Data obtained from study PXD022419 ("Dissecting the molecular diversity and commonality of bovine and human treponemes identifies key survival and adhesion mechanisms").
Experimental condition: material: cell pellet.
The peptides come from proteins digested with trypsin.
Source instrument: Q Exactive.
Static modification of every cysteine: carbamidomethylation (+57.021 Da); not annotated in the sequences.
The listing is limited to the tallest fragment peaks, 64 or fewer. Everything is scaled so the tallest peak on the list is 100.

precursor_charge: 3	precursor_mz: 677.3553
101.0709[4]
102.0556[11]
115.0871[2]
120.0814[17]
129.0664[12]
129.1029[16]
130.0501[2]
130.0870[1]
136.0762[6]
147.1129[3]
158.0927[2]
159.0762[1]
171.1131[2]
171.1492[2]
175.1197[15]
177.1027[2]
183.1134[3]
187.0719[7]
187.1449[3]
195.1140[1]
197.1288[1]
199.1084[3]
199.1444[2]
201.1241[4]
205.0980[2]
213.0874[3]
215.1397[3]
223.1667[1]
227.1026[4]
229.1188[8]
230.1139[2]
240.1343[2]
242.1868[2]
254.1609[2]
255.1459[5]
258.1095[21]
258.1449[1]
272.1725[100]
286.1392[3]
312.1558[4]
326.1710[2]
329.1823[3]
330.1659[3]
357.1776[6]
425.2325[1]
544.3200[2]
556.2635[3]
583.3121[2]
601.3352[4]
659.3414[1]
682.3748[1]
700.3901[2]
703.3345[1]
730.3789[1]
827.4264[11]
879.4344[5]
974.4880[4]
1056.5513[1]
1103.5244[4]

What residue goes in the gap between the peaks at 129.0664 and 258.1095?
The difference is 129.0431, which corresponds to glutamate (E), residue mass 129.0426.

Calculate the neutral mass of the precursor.
2029.044 Da [(m/z − 1.00728) × 3].

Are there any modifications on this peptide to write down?
Modifications to report: none.

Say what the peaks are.
175.1197 is y1 +R | 272.1725 is y2 +P | 601.3352 is y5 +LTD | 730.3789 is y6 +E | 827.4264 is y7 +P | 974.4880 is y8 +F | 1103.5244 is y9 +E | 129.0664 is b2 +AG | 258.1095 is b3 +E | 357.1776 is b4 +V | 1056.5513 is b10 | 158.0927 is y1-NH3 | 254.1609 is y2-H2O | 255.1459 is y2-NH3 | 101.0709 is a2 | 230.1139 is a3 | 329.1823 is a4 | 159.0762 is internal-GE-CO | 171.1492 is internal-VV-CO | 187.0719 is internal-GE | 187.1449 is internal-TL-CO | 197.1288 is internal-TL-H2O | 199.1084 is internal-PE-CO | 199.1444 is internal-VV | 201.1241 is internal-EV-CO | 213.0874 is internal-DP | 215.1397 is internal-TL | 227.1026 is internal-PE | 229.1188 is internal-EV | 240.1343 is internal-KE-H2O | 242.1868 is internal-LK | 258.1449 is internal-KE | 286.1392 is internal-GEV | 312.1558 is internal-VET-H2O | 330.1659 is internal-VET | 556.2635 is internal-PELTD | 102.0556 is immonium E | 120.0814 is immonium F

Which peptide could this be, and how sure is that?
AGEVVETLKEFPELTDPR, 99%

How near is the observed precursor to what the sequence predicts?
With a calculated m/z of 677.3529, the error comes to +3.6 ppm.